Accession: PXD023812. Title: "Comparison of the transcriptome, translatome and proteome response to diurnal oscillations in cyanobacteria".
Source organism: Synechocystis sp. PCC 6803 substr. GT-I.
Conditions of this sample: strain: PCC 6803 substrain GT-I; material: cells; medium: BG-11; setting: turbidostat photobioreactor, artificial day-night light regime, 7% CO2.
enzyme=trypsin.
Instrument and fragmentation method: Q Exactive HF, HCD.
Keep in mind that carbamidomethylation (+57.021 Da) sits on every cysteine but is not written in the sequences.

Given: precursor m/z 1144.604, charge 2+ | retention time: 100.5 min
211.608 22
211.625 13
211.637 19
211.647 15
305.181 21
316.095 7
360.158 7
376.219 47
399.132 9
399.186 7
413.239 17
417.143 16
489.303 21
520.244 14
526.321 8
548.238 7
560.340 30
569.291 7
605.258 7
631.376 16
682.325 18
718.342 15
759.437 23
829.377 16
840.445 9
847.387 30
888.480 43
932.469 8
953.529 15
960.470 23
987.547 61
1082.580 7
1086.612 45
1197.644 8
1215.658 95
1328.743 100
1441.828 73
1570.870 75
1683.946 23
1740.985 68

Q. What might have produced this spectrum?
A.
1. MDSTLGLEIIEVVEQAAIASAK | near certain

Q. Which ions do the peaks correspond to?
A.
y3	305.181
b3-H2O	316.095
y4	376.219
int. LGLE	413.239
b4-H2O	417.143
y5	489.303
a5	520.244
b5	548.238
y6	560.340
b6	605.258
y7	631.376
b7	718.342
y8	759.437
b8-H2O	829.377
b8	847.387
y9	888.480
b9	960.470
y10	987.547
y11	1086.612
y12-H2O	1197.644
y12	1215.658
y13	1328.743
y14	1441.828
y15	1570.870
y16	1683.946
y17	1740.985